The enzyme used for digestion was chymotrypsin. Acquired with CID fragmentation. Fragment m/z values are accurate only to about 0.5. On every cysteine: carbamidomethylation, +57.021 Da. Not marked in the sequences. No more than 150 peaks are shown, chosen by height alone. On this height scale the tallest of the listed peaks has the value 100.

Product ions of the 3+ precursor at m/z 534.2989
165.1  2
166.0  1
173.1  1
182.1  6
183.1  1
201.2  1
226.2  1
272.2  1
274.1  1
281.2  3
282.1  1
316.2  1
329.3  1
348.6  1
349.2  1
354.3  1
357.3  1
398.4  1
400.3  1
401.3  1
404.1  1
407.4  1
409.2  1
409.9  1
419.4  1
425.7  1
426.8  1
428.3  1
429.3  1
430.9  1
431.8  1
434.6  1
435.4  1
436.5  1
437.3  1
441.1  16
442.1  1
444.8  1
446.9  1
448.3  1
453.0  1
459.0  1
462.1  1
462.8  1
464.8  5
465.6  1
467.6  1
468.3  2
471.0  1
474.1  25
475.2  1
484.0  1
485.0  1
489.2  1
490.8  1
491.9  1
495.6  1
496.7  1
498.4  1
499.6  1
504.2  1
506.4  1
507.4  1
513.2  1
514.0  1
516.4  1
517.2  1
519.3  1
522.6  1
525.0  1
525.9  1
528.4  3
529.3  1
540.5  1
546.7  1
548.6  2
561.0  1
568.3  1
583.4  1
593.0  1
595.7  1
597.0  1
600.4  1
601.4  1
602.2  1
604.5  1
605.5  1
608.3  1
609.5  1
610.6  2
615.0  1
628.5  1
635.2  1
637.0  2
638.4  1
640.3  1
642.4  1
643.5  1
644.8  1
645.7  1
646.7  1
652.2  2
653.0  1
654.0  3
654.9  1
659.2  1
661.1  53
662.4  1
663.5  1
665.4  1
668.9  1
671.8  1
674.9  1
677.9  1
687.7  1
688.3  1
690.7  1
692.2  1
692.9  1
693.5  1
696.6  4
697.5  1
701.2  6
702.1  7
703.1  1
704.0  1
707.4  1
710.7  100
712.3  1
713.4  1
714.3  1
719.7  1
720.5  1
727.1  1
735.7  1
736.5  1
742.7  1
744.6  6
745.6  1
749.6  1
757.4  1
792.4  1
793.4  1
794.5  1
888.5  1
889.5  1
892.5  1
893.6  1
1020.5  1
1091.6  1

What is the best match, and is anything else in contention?
ISKAKGQPREPQVY
Estimated probability: 99%

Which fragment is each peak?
[(182.1, "y(1)"), (281.2, "y(2)"), (441.1, "b(12)+++"), (474.1, "b(13)+++"), (637.0, "y(11)++"), (661.1, "b(12)++"), (701.2, "y(12)++"), (710.7, "b(13)++"), (744.6, "y(13)++")]

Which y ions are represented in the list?
y1, y2, y11, y12 and y13.

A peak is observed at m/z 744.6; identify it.
At m/z 744.6: y(13)++, corresponding to the last 13 residues (SKAKGQPREPQVY), charge 2+.